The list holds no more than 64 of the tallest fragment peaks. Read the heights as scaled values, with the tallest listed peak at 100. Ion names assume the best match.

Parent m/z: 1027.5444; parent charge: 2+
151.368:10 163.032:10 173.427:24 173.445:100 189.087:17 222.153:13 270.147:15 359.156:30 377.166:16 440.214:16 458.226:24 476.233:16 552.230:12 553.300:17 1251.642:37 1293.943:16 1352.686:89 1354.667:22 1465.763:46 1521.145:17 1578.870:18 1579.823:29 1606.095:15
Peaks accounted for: 189.087 = b2; 359.156 = b4-H2O; 377.166 = b4; 458.226 = b5-H2O; 476.233 = b5; 1251.642 = y12; 1352.686 = y13; 1465.763 = y14; 1578.870 = y15
Proposed sequence: STSTVLITGESGTGKELFAR (90%)
Modifications: none
Calculated monoisotopic mass: 2053.0691 Da
Matched intensity: 48%
Organism: Clostridioides difficile
Residues whose order the peaks leave open: S1-T2, S3-T4, G9-R20

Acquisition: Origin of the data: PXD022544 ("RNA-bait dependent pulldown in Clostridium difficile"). Taxonomy: Clostridioides difficile 630. Proteolytic enzyme: trypsin. The mass spectrometer used was Orbitrap Fusion, with HCD as the fragmentation method.